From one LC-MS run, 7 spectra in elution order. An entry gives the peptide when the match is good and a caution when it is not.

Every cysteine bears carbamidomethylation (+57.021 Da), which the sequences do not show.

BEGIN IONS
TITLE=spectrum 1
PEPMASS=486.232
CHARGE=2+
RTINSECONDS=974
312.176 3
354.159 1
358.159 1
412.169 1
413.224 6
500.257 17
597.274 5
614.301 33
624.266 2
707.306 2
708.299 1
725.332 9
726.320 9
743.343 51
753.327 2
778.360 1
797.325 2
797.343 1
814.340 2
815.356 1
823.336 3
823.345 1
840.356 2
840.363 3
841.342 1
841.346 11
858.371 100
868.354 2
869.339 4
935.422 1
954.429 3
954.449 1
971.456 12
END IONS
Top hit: IDENSTHR (99%)
Explained intensity: 85%; Protein: T9SS C-terminal target domain-containing protein (D1632_01235, A0A3M7LGC4)
Fragment matches:
m/z 312.176: y2
m/z 358.159: b3
m/z 413.224: y3
m/z 500.257: y4
m/z 597.274: y5-NH3
m/z 614.301: y5
m/z 725.332: y6-H2O
m/z 726.320: y6-NH3
m/z 743.343: y6
m/z 797.343: b7
m/z 840.356: y7-H2O
m/z 841.342: y7-NH3
m/z 858.371: y7
m/z 971.456: precursor

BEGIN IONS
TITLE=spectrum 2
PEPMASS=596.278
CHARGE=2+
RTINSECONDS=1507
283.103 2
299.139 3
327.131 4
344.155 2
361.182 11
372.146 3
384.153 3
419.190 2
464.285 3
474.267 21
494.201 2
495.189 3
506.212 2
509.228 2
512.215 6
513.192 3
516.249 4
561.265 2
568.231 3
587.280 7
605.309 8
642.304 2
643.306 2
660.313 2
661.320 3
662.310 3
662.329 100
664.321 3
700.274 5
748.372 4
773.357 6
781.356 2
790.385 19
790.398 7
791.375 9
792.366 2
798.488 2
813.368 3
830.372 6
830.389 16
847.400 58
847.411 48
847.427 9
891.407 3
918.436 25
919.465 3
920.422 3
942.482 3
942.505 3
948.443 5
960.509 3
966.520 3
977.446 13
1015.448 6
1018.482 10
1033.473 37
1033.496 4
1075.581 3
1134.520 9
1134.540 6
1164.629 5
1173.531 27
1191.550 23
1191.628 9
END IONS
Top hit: GTN(deam)AGQGMLEGR (99%)
Explained intensity: 54%; Protein: Fibrobacter succinogenes major paralogous domain-containing protein (D1632_03365, A0A3M7LE72)
Fragment matches:
m/z 327.131: b4-H2O
m/z 344.155: y3-NH3
m/z 361.182: y3
m/z 384.153: b5-H2O
m/z 474.267: y4
m/z 512.215: b6-H2O
m/z 513.192: b6-NH3
m/z 605.309: y5
m/z 662.329: y6
m/z 700.274: b8-H2O
m/z 773.357: y7-NH3
m/z 790.385: y7
m/z 830.389: y8-NH3
m/z 847.411: y8
m/z 918.436: y9
m/z 1015.448: y10-H2O
m/z 1033.473: y10
m/z 1134.520: y11

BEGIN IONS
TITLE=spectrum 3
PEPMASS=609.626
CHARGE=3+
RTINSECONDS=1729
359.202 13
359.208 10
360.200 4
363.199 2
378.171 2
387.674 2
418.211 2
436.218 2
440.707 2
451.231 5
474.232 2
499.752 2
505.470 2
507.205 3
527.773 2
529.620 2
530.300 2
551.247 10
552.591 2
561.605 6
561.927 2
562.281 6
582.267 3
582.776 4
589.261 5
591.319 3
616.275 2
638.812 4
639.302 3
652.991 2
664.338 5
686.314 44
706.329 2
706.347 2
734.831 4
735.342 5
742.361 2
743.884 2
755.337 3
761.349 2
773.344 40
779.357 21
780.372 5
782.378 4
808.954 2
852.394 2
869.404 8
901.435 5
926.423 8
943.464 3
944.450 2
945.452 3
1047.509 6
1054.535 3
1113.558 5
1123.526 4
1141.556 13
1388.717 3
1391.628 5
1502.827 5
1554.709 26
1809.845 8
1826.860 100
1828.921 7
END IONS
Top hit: LN(deam)NVDESKFVFDDQR (15%) or LNNVDESKFVFDDQR selected as M+1 (10%) or LNN(deam)VDESKFVFDDQR (5%)
The extra dalton could be deamidation or an isotope peak.
Fragment matches (top candidate):
m/z 418.211: y3
m/z 527.773: y8^2
m/z 562.281: y9-H2O^2
m/z 638.812: b11-H2O^2
m/z 639.302: b11-NH3^2
m/z 761.349: y6-H2O
m/z 773.344: b7
m/z 779.357: y6
m/z 901.435: b8
m/z 926.423: y7
m/z 1054.535: y8
m/z 1141.556: y9
m/z 1391.628: b12-H2O
m/z 1826.860: precursor

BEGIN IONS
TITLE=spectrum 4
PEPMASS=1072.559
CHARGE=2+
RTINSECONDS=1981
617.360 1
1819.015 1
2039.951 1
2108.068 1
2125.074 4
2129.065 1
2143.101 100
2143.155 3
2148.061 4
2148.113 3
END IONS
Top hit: NHLTSLTGTLPNYDN(deam)NKLK (25%) or NHLTSLTGTLPNYDNN(deam)KLK (25%)
Same sequence; the site is what is uncertain.
Fragment matches (top candidate):
m/z 617.360: y5

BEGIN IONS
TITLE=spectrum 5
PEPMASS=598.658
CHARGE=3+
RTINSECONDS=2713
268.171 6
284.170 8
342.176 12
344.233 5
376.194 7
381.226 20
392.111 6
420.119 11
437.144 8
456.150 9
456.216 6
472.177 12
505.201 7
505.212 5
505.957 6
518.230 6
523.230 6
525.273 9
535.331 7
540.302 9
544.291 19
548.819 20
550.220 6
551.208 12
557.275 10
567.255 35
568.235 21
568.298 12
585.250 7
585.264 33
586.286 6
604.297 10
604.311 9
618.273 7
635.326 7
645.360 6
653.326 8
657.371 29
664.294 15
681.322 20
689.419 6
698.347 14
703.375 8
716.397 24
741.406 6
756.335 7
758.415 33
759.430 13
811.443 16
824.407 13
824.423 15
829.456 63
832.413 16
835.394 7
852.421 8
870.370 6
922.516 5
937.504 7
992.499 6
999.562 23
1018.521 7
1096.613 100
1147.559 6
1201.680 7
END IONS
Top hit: QN(deam)NNLIPGIATLYPHK (40%) or QNN(deam)NLIPGIATLYPHK (30%) or QNNN(deam)LIPGIATLYPHK (20%)
Same sequence; the site is what is uncertain.
Protein: T9SS C-terminal target domain-containing protein (D1632_04235, A0A3M7LEM2)
Fragment matches (top candidate):
m/z 284.170: y2
m/z 342.176: internal NNL
m/z 381.226: y3
m/z 472.177: b4
m/z 540.302: y10-NH3^2
m/z 544.291: y4
m/z 548.819: y10^2
m/z 567.255: b5-H2O
m/z 568.235: b5-NH3
m/z 585.264: b5
m/z 657.371: y5
m/z 681.322: b6-NH3
m/z 698.347: b6
m/z 741.406: y6-NH3
m/z 758.415: y6
m/z 811.443: y7-H2O
m/z 824.423: b15^2
m/z 829.456: y7
m/z 835.394: b8-NH3
m/z 852.421: b8
m/z 999.562: y9
m/z 1018.521: b10-H2O
m/z 1096.613: y10

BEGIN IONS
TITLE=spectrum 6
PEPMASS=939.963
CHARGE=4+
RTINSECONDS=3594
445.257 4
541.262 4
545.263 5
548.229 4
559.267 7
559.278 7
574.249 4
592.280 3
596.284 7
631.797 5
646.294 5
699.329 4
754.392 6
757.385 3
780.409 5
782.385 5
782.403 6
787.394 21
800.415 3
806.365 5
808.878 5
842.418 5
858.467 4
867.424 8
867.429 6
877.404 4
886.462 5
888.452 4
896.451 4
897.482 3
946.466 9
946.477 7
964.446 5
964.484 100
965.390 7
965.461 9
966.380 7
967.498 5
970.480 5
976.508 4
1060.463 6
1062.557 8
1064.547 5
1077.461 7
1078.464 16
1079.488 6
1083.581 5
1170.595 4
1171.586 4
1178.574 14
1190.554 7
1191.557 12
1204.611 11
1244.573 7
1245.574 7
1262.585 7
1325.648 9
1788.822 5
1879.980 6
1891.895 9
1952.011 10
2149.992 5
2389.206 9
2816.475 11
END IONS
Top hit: N(deam)GTFEASEQILASPTSTATPVTNLFDVPSTAYNGVR (60%) or NGTFEASEQ(deam)ILASPTSTATPVTNLFDVPSTAYNGVR (25%)
Same sequence; the site is what is uncertain.
Fragment matches (top candidate):
m/z 445.257: y4
m/z 780.409: y7
m/z 867.429: y8
m/z 946.477: y9-H2O
m/z 964.484: y9
m/z 965.390: b9
m/z 967.498: y18-NH3^2
m/z 1060.463: b10-H2O
m/z 1078.464: b10
m/z 1178.574: y11
m/z 1191.557: b11
m/z 1204.611: y23^2
m/z 1244.573: b12-H2O
m/z 1245.574: b12-NH3
m/z 1262.585: b12
m/z 1325.648: y12
m/z 1788.822: b18-H2O

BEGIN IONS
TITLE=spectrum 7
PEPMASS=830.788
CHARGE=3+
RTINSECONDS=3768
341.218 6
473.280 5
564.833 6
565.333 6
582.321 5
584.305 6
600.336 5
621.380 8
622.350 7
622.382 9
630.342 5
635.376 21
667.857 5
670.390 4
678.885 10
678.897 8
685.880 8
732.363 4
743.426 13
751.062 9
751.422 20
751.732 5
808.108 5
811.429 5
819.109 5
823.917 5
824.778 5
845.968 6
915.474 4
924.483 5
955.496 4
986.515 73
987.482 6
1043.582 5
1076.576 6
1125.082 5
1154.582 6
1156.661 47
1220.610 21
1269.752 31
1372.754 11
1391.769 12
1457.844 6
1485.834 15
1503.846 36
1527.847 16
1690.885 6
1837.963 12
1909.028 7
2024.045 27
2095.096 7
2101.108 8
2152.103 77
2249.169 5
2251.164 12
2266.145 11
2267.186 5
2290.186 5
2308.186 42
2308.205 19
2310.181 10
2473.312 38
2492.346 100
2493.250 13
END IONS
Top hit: KLAASEKSEVIISFPNSEGILEK selected as M+1 (70%)
Fragment matches:
m/z 582.321: b6-H2O
m/z 600.336: b6
m/z 635.376: b12^2
m/z 670.390: y6-H2O
m/z 678.885: b13^2
m/z 743.426: b14-H2O^2
m/z 824.778: precursor-NH3^3
m/z 986.515: y9
m/z 1043.582: b10
m/z 1156.661: b11
m/z 1220.610: y11
m/z 1269.752: b12
m/z 1485.834: b14-H2O
m/z 1503.846: b14
m/z 1527.847: y14-H2O
m/z 2101.108: b20

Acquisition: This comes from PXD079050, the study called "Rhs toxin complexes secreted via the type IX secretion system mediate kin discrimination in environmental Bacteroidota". Sample: Chryseobacterium nematophagum. The sample: material: culture supernatant (secreted proteins); genotype: wild type; time: overnight culture; extract: TCA precipitation. Digested with trypsin. The data come from timsTOF HT.